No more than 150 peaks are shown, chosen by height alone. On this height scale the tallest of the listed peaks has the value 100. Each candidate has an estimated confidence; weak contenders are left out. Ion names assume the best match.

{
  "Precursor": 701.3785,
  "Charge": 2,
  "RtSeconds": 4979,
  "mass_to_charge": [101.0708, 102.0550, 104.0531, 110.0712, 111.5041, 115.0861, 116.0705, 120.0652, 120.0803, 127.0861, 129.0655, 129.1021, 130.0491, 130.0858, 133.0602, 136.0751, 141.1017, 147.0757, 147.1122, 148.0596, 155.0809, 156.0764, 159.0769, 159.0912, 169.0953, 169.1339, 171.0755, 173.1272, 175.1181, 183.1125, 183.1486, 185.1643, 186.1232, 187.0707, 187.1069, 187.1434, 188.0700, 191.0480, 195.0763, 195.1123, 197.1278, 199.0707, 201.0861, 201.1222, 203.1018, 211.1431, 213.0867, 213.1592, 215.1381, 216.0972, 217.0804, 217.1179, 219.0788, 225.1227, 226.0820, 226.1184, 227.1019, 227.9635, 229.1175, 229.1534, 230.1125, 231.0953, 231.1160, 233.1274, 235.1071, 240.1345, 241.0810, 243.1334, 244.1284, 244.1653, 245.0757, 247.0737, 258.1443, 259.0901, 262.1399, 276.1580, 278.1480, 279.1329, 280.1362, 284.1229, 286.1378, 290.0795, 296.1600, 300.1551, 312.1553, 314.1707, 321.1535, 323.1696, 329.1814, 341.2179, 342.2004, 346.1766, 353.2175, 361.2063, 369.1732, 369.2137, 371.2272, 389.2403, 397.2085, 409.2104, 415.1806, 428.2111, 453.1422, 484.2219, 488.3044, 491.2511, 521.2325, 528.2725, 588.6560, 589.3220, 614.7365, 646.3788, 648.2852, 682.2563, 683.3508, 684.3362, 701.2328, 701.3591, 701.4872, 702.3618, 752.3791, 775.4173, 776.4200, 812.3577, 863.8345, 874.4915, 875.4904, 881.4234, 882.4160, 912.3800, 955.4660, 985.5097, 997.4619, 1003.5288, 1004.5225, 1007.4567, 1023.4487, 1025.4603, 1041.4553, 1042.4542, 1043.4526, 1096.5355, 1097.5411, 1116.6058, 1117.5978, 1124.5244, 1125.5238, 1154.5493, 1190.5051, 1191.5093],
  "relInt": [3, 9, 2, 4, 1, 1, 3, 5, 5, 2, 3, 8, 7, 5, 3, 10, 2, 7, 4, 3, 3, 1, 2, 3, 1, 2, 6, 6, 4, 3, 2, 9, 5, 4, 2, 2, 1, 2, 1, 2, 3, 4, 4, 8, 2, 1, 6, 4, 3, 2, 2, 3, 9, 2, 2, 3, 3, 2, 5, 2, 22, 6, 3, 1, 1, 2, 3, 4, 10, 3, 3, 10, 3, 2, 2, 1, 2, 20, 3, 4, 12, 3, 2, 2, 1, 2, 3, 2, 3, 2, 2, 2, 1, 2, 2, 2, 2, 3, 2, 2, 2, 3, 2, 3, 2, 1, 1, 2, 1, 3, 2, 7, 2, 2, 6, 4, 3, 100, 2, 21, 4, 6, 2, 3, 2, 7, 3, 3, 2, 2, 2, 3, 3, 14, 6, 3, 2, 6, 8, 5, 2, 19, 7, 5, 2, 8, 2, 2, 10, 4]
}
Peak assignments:
y_1 +K	147.11
y_2 +E	276.16
y_3 +L	389.24
y_4 +V	488.30
y_6 +GT	646.38
y_7 +E	775.42
y_8 +V	874.49
y_9 +E	1003.53
y_10 +I	1116.61
b_2 +AD	187.07
b_3 +V	286.14
b_5 +IE	528.27
y_1-H2O	129.10
y_1-NH3	130.09
y_3-H2O	371.23
y_9-H2O	985.51
a_2	159.08
a_3	258.14
E immonium	102.06
y_7 isotope	776.42
y_8 isotope	875.49
Suggested sequence: ADVIEVEGTVLEK, confident
Elemental formula: C61H104N14O23
Error: +1.8 ppm
Bonds covered: 10 of 12
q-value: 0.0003
Protein: Translation initiation factor IF-1 (infA, A0ABX6JG12)
Residues: 4-16
Species: Blautia producta
Order not shown by the fragments: A1-D2, G8-T9

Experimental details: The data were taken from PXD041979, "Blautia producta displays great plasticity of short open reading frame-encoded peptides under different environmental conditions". The biological source of the sample is Blautia producta ATCC 27340 = DSM 2950. The sample: strain: DSM 2950; genome: CP039126; material: cells; time: exponential phase; medium: YCFA; extract: low-molecular-weight fraction, basic depletion (ACN/TEAB). The protein sample was treated with trypsin for digestion. Note that fragmentation was by HCD.